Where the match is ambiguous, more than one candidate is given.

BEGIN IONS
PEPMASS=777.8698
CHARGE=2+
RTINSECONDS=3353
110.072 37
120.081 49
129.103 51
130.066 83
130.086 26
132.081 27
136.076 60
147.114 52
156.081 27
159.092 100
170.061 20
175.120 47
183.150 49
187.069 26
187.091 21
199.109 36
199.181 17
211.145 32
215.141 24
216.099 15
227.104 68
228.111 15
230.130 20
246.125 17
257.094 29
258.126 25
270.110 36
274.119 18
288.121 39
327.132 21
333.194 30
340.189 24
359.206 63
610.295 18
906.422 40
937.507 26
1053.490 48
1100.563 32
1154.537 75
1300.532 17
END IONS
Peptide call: GETITFEGMMVPSR (very high, 99%)
Modifications: none
Elemental formula: C66H107N17O22S2
Matched intensity: 29%
Neutral mass: 1553.725 Da
Order not shown by the fragments: G1-E2, E7-V11, P12-S13
Interpreted peaks:
- y(10), 1154.537
- y(3), 359.206
- immonium F, 120.081
- y(9), 1053.490
- y(1), 175.120
- y(8), 906.422
- b(3), 288.121
- b(3)-H2O, 270.110
- b(2), 187.069

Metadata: Protease for the digest: trypsin. The experiment used HCD for fragmentation.